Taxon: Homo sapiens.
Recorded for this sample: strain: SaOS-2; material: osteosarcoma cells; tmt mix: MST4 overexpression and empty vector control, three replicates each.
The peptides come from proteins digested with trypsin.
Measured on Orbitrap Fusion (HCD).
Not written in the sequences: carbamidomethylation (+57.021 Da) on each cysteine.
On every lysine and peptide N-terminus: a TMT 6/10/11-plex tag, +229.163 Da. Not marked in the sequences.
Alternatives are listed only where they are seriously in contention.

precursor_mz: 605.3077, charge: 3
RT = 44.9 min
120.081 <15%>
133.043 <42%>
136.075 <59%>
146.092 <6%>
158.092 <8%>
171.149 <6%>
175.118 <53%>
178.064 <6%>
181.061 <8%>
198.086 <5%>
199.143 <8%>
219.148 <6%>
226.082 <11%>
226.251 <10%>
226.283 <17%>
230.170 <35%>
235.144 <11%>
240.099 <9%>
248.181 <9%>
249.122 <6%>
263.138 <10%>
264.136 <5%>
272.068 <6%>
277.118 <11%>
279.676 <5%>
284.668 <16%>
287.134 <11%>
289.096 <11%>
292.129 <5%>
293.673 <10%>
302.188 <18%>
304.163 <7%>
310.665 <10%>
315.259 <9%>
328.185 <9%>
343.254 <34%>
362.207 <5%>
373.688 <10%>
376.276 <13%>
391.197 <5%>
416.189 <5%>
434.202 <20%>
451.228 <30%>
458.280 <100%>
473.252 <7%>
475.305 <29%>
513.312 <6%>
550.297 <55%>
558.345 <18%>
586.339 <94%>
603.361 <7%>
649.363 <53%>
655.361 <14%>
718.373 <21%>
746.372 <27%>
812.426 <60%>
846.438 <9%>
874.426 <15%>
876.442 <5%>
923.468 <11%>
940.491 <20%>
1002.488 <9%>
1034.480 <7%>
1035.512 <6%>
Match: LDQCQQYVVFER, 99%
Modifications: only the fixed ones
Chemical formula: C77[13C]4H125N20[15N]O24S
Calculated mass: 1812.9032 Da
Explained intensity: 76%
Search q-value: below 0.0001
Measured neutral mass: 1812.901 Da
Residues the ladder does not order: none
Ions assigned:
  175.118 y1
  304.163 y2
  451.228 y3
  550.297 y4
  649.363 y5
  812.426 y6
  940.491 y7
  343.254 b1
  458.280 b2
  586.339 b3
  746.372 b4
  874.426 b5
  1002.488 b6
  158.092 y1-17
  287.134 y2-17
  434.202 y3-17
  923.468 y7-17
  315.259 a1
  558.345 a3
  718.373 a4
  171.149 int VV-28
  199.143 int VV
  235.144 int YV-28
  249.122 int FE-28
  263.138 int YV
  277.118 int FE
  289.096 int QC
  292.129 int QY
  362.207 int YVV
  391.197 int QYV
  120.081 imm. F
  133.043 imm. C(cam)
  136.075 imm. Y
  230.170 intact tag